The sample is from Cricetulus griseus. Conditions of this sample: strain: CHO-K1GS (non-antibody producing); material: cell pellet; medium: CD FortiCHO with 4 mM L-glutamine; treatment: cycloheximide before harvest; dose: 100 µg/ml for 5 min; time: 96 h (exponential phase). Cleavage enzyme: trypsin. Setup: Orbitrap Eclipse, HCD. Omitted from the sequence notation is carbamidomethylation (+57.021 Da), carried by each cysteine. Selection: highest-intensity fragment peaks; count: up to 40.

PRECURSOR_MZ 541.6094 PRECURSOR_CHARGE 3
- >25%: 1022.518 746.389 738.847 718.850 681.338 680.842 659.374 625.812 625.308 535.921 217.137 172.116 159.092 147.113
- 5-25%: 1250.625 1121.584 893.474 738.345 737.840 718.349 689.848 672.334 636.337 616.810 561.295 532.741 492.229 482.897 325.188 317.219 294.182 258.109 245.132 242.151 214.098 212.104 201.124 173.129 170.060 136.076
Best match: MLQEVEDENKLFK
Match confidence: 99%
Chemical formula: C71H115N17O24S; Theoretical neutral mass: 1621.8022 Da; Precursor error: +2.6 ppm; Explained intensity: 50%; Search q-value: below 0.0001; Observed mass: 1621.806 Da; Residues the ladder does not order: D7-L11
Peak assignments:
* 217.137 = a2
* 681.338 = y11-17^2
* 625.812 = y10^2
* 680.842 = y11-18^2
* 147.113 = y1
* 1022.518 = y8
* 746.389 = y12^2
* 689.848 = y11^2
* 616.810 = y10-18^2
* 294.182 = y2
* 561.295 = y9^2
* 1121.584 = y9
* 245.132 = b2
* 893.474 = y7
* 258.109 = internal QE
* 1250.625 = y10
* 242.151 = internal LQ